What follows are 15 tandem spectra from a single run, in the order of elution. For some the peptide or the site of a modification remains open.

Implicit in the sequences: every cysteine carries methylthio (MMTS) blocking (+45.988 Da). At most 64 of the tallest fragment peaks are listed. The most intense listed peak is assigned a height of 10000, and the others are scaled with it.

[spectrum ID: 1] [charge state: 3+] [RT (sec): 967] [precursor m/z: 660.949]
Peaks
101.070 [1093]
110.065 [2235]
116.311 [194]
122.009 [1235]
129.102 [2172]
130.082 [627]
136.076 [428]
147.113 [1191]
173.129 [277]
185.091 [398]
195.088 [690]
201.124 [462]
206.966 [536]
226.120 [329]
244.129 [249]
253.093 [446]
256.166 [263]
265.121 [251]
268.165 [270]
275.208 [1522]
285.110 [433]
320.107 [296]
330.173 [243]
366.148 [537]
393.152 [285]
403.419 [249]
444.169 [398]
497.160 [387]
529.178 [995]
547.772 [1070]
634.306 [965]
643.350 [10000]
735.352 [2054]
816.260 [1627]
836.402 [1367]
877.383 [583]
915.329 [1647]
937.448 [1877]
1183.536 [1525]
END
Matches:
1. CGLEDHDVQTTTEDDKK at M+1 [firm, 99%]
Ions assigned: 101.070 is immonium Q, 122.009 is a1, 129.102 is y1-18, 147.113 is y1, 244.129 is y4-18^2+, 275.208 is y2, 320.107 is b3, 497.160 is int(EDHD), 634.306 is y5, 735.352 is y6, 816.260 is b7, 836.402 is y7, 915.329 is b8, 937.448 is y8

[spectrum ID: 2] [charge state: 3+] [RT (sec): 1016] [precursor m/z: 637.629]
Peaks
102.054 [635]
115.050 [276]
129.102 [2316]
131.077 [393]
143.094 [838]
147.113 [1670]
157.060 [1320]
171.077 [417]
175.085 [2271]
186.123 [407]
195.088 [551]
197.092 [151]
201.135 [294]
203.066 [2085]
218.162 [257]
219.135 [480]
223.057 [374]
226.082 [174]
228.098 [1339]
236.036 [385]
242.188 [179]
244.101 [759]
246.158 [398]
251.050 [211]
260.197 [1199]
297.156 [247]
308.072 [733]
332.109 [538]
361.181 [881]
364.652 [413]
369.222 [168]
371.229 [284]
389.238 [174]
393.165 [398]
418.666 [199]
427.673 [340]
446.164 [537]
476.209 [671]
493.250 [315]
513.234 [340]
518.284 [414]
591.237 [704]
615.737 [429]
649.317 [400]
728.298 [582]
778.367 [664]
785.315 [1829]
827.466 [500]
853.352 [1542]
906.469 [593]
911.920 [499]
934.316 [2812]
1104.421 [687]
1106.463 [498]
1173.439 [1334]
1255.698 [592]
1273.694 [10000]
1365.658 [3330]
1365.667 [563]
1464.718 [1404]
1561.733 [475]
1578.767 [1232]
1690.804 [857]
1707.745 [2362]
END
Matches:
1. SDENVSEDKKEMEEIK at M+1 [firm, 99%]
Ions assigned: 102.054 is immonium E, 129.102 is y1-18, 147.113 is y1, 203.066 is b2, 242.188 is y2-18, 260.197 is y2, 332.109 is b3, 371.229 is y3-18, 389.238 is y3, 518.284 is y4, 649.317 is y5, 778.367 is y6, 906.469 is y7, 911.920 is y15^2+, 1365.658 is y11, 1464.718 is y12, 1561.733 is y13-17, 1578.767 is y13, 1690.804 is y14-17

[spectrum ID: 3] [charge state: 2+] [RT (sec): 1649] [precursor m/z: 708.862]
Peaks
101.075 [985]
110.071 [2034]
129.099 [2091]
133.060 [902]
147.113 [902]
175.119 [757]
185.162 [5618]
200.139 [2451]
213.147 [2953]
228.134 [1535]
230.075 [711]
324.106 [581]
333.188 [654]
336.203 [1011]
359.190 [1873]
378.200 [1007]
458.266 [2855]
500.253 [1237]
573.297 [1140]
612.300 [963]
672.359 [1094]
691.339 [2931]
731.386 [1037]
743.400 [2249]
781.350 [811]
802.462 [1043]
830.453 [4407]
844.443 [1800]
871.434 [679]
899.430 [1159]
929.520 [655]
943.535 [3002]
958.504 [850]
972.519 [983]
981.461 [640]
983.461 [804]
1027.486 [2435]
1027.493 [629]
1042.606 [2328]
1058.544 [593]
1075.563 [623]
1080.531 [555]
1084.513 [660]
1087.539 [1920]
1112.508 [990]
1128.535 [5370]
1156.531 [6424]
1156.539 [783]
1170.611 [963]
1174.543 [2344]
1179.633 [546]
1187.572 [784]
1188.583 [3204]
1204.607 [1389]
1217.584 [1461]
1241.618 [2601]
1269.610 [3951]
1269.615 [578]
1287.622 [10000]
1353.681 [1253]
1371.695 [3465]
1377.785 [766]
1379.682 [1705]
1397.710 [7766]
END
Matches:
1. NLTDQTAVDVPSR at M+1 [firm, 99%]
Ions assigned: 175.119 is y1, 200.139 is a2, 228.134 is b2, 458.266 is y4, 573.297 is y5, 672.359 is y6, 743.400 is y7, 844.443 is y8, 972.519 is y9, 1087.539 is y10, 1188.583 is y11, 1241.618 is b12

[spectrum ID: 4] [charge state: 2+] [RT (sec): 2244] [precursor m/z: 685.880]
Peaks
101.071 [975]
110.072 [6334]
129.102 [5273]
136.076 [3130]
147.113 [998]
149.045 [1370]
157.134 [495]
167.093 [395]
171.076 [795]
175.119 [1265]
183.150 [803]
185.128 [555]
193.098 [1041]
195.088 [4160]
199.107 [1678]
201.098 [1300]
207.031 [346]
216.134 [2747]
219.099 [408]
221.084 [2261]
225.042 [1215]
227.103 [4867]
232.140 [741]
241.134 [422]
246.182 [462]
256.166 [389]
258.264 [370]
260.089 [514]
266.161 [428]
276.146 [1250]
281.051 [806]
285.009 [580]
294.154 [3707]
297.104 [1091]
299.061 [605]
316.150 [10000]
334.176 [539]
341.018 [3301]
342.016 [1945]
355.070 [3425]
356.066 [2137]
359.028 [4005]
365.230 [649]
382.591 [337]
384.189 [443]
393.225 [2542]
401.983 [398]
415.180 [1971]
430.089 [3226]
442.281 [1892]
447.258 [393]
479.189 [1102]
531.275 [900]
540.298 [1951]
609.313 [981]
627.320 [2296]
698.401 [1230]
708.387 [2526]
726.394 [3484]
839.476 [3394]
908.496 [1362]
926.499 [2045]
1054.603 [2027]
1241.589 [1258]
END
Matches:
1. HGVVFSVISKPEA at M+1 [firm, 99%]
Ions assigned: 110.072 is immonium H, 167.093 is a2, 195.088 is b2, 199.107 is int(PE-28), 216.134 is int(SK), 219.099 is y2, 227.103 is int(PE), 256.166 is int(GVV), 266.161 is a3, 276.146 is b3-18, 294.154 is b3, 316.150 is y3, 334.176 is int(VFS), 365.230 is a4, 393.225 is b4, 447.258 is int(FSVI), 531.275 is y5, 540.298 is b5, 609.313 is b6-18, 627.320 is b6, 698.401 is a7, 708.387 is b7-18, 726.394 is b7, 839.476 is b8, 908.496 is b9-18, 926.499 is b9, 1054.603 is b10

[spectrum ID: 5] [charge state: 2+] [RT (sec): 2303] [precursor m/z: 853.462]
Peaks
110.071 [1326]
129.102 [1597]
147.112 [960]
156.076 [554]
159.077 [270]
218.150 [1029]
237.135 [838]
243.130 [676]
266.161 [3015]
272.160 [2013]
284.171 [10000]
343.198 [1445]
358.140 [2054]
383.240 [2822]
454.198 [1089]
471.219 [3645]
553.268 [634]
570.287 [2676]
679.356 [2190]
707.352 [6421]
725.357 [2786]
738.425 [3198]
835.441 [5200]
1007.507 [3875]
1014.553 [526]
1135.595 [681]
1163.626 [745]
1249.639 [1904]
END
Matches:
1. TGLAINKPTEFTVDAK at M+1 [firm, 99%]
Ions assigned: 129.102 is y1-18, 147.112 is y1, 159.077 is b2, 218.150 is y2, 272.160 is b3, 343.198 is b4, 1007.507 is y9, 1135.595 is y10, 1249.639 is y11

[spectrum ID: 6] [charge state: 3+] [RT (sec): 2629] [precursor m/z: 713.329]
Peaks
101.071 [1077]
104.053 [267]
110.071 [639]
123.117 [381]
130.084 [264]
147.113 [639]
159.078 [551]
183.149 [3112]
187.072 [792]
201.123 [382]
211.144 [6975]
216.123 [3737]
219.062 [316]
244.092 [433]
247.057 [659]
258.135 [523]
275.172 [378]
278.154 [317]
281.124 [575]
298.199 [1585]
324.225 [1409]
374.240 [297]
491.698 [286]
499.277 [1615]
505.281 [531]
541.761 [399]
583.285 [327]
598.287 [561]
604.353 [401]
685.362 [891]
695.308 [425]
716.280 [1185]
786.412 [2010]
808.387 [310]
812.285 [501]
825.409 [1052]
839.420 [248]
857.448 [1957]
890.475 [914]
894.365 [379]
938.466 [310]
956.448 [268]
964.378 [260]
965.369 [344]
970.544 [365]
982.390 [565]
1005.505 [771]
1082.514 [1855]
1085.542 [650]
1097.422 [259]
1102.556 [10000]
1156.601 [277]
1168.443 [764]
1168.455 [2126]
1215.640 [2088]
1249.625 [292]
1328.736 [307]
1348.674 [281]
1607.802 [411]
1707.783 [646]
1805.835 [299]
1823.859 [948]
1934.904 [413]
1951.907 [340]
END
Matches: no confident match

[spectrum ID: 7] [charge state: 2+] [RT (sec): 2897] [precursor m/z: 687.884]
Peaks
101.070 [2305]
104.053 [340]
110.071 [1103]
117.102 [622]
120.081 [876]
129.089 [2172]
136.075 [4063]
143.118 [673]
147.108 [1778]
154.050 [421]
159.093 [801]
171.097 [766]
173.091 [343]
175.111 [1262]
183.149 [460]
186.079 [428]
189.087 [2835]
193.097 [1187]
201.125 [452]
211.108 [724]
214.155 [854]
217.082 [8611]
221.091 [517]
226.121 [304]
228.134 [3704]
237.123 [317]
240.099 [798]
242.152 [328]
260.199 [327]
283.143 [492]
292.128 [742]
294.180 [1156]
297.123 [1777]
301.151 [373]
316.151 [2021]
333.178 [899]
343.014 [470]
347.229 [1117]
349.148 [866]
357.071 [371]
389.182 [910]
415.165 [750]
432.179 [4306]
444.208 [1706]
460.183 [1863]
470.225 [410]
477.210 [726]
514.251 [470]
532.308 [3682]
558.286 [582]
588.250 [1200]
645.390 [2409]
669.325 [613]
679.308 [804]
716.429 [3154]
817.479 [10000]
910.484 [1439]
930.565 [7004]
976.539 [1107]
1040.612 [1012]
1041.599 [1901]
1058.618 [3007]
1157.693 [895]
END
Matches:
1. SEVQITALGQSLK at M+1 [firm, 99%]
Ions assigned: 101.070 is immonium Q, 173.091 is int(TA), 189.087 is a2, 201.125 is int(SL), 214.155 is int(QI-28), 217.082 is b2, 228.134 is int(VQ), 242.152 is int(QI), 260.199 is y2, 316.151 is b3, 347.229 is y3, 444.208 is b4, 532.308 is y5, 645.390 is y6, 716.429 is y7, 817.479 is y8, 930.565 is y9, 1040.612 is y10-18, 1041.599 is y10-17, 1058.618 is y10, 1157.693 is y11

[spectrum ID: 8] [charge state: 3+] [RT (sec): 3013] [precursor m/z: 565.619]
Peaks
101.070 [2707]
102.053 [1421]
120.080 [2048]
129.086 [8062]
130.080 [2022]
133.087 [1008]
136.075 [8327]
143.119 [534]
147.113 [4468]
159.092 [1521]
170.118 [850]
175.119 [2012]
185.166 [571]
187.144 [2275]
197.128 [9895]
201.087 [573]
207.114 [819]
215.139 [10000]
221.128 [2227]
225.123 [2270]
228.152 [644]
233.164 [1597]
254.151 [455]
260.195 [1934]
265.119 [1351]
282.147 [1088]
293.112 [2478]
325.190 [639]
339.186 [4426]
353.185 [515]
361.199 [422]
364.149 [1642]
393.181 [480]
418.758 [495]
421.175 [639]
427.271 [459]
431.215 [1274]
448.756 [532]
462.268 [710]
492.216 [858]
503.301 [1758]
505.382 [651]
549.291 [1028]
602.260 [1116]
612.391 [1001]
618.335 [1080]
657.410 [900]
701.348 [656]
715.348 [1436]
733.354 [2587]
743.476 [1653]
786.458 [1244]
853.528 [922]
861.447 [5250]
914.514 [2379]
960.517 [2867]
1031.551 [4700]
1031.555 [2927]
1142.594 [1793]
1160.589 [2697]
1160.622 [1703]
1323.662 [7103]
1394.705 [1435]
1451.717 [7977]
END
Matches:
1. EIGAYEAVKDDGWLK at M+1 [firm, 99%]
Ions assigned: 136.075 is immonium Y, 147.113 is y1, 159.092 is immonium W, 201.087 is int(EA), 215.139 is a2, 225.123 is b2-18, 260.195 is y2, 265.119 is int(YE-28), 282.147 is b3-18, 293.112 is int(YE), 353.185 is b4-18, 364.149 is int(AYE), 421.175 is int(GAYE), 503.301 is y4, 618.335 is y5, 715.348 is y6-18, 733.354 is y6, 861.447 is y7, 960.517 is y8, 1031.551 is y9, 1142.594 is y10-18, 1160.589 is y10, 1323.662 is y11, 1394.705 is y12, 1451.717 is y13

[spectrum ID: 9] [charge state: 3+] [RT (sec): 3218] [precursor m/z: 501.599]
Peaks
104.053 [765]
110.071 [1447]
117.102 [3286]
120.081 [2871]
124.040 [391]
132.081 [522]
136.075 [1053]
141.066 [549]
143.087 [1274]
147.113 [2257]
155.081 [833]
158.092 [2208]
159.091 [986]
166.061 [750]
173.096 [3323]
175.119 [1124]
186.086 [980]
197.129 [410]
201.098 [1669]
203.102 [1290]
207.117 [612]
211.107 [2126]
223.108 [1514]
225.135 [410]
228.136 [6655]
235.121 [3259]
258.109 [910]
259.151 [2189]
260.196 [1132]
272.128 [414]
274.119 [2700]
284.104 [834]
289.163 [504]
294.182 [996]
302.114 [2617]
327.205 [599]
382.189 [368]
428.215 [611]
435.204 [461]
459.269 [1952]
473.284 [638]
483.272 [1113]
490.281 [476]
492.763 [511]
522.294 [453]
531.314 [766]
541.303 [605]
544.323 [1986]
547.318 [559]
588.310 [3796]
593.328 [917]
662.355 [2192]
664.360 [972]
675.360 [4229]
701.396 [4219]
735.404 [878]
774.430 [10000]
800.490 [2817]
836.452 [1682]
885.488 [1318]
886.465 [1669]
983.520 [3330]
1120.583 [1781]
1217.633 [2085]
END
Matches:
1. NAVPHFTAAADLFK at M+1 [firm, 99%]
Ions assigned: 110.071 is immonium H, 120.081 is immonium F, 147.113 is y1, 158.092 is a2, 186.086 is b2, 258.109 is int(AAD), 294.182 is y2, 382.189 is int(PHF), 522.294 is y4, 593.328 is y5, 664.360 is y6, 735.404 is y7, 836.452 is y8, 983.520 is y9, 1120.583 is y10, 1217.633 is y11

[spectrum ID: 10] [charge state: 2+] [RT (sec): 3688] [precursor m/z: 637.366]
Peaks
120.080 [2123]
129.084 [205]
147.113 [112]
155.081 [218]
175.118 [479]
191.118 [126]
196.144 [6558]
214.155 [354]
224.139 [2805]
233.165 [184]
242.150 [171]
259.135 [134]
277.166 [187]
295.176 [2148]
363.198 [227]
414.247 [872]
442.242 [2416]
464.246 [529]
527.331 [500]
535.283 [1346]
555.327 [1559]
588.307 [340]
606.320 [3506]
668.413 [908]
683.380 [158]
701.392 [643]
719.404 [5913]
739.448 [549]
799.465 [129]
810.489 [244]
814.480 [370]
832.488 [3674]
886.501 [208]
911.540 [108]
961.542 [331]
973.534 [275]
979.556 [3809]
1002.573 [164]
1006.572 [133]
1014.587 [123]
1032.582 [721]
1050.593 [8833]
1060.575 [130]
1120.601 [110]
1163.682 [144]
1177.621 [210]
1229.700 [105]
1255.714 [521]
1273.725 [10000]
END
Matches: no confident match

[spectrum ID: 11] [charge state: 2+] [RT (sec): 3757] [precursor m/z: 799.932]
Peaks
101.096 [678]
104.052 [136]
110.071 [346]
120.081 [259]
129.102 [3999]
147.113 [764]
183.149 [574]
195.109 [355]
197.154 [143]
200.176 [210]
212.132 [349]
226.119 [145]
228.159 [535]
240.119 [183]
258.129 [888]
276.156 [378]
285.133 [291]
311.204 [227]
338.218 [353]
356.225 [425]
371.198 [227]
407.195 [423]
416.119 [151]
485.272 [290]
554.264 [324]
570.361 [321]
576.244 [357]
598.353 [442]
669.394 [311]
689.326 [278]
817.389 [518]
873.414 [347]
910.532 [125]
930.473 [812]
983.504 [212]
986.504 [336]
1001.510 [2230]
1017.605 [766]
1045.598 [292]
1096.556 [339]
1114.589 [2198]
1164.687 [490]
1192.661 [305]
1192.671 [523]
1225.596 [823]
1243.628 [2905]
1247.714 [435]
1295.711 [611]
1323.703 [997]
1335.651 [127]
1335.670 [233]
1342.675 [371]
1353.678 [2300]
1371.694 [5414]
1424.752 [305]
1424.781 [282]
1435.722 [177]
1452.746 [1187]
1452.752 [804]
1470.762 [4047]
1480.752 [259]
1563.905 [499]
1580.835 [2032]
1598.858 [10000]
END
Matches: not identified

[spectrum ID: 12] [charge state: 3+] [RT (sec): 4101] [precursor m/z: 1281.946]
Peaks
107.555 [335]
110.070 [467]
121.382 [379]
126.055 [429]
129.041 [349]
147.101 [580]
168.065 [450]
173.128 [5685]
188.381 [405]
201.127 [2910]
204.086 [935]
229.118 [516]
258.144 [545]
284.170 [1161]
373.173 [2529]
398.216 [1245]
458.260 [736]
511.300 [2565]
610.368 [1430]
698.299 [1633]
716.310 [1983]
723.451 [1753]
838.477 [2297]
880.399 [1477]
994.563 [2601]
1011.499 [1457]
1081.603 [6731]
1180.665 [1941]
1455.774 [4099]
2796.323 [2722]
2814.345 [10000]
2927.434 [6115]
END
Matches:
1. TVGDIDDSLIGGNASAELQDEGTESSTVSGVDIVLNHK at M+1 [tentative, 45%]
2. TVGDIDDSLIGGN(deam)ASAELQDEGTESSTVSGVDIVLNHK [speculative, 25%]
3. TVGDIDDSLIGGNASAELQEEGSESSTVSGVDIVLNHK at M+1 [speculative, 15%]
4. TVGDIDDSLIGGNASAELQ(deam)DEGTESSTVSGVDIVLNHK [speculative, 5%]
Ions assigned for the first candidate: 110.070 is immonium H, 173.128 is a2, 201.127 is b2, 229.118 is int(DI), 258.144 is b3, 284.170 is y2, 373.173 is b4, 398.216 is y3, 511.300 is y4, 610.368 is y5, 698.299 is b7-18, 716.310 is b7, 723.451 is y6, 838.477 is y7, 994.563 is y9, 1011.499 is b10-18, 1081.603 is y10, 1180.665 is y11, 1455.774 is y14, 2796.323 is y28-18, 2814.345 is y28, 2927.434 is y29

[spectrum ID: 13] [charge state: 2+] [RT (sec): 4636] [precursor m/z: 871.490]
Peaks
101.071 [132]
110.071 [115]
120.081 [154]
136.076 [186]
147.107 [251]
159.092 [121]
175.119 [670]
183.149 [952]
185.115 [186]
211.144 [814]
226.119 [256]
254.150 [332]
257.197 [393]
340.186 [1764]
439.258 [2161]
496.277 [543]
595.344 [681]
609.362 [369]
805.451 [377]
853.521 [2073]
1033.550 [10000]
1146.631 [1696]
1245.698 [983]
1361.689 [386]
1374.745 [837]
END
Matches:
1. GVPIEVIPMAYVPVTR at M+1 [good, 90%]
Ions assigned: 136.076 is immonium Y, 175.119 is y1, 183.149 is int(PI-28), 211.144 is int(PI), 254.150 is b3, 340.186 is int(PIE), 496.277 is b5, 595.344 is b6, 805.451 is y7, 1033.550 is y9, 1146.631 is y10, 1245.698 is y11, 1374.745 is y12

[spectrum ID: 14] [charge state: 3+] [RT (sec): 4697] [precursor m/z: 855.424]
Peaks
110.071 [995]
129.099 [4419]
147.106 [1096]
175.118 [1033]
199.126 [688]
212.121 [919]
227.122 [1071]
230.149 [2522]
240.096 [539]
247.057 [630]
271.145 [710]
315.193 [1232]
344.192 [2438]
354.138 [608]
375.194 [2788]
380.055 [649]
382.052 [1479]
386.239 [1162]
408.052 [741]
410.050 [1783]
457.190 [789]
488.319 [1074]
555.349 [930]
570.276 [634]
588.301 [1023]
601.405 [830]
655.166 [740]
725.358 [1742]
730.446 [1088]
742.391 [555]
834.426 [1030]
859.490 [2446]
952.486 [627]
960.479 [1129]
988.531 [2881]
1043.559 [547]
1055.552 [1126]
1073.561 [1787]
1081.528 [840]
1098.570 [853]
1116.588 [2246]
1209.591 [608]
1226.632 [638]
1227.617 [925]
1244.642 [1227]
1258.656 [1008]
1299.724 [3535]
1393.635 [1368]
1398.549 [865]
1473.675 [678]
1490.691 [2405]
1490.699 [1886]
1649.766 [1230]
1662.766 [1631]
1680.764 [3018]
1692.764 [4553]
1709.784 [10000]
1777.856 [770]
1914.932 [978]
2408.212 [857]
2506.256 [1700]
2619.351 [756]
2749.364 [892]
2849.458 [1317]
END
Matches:
1. EQNFKLEALPCQQEEELLSLR at M+1 [firm, 99%]
Ions assigned: 175.118 is y1, 240.096 is b2-18, 354.138 is b3-18, 488.319 is y4, 601.405 is y5, 730.446 is y6, 742.391 is b6-18, 859.490 is y7, 960.479 is b8, 988.531 is y8, 1055.552 is b9-18, 1073.561 is b9, 1098.570 is y9-18, 1116.588 is y9, 1226.632 is y10-18, 1227.617 is y10-17, 1244.642 is y10, 1393.635 is y11, 1473.675 is y12-17, 1490.699 is y12

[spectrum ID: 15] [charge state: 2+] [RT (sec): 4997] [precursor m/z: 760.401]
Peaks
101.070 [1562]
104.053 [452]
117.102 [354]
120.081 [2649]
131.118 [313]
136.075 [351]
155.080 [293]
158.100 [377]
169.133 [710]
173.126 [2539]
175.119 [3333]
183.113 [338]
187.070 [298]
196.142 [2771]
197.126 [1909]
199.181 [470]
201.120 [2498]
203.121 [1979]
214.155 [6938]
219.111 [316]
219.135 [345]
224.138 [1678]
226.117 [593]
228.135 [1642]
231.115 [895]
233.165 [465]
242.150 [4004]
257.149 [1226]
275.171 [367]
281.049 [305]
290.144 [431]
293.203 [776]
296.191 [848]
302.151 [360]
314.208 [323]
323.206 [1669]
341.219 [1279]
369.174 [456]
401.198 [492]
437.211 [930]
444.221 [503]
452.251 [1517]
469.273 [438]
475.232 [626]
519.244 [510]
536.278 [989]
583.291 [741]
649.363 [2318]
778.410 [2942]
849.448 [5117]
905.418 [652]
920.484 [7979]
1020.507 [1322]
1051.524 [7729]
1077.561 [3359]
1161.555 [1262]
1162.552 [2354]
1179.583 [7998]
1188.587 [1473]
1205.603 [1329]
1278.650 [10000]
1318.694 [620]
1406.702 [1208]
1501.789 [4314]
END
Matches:
1. QIVQMAAELVFDR [firm, 99%]
Ions assigned: 101.070 is a1, 104.053 is immonium M, 120.081 is immonium F, 175.119 is y1, 214.155 is a2, 224.138 is b2-18, 228.135 is int(VQ), 242.150 is b2, 290.144 is y2, 323.206 is b3-18, 341.219 is b3, 437.211 is y3, 452.251 is b4-17, 469.273 is b4, 536.278 is y4, 583.291 is b5-17, 649.363 is y5, 778.410 is y6, 849.448 is y7, 920.484 is y8, 1051.524 is y9, 1162.552 is y10-17, 1179.583 is y10, 1278.650 is y11

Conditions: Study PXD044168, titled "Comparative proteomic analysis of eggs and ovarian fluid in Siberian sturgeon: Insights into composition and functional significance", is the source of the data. Sample organism: Acipenser baerii. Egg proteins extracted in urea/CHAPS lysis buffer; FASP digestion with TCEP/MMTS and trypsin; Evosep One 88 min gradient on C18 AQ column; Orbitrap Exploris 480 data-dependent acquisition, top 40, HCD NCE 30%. Digestion enzyme: trypsin. Instrument for these spectra: Orbitrap Exploris 480.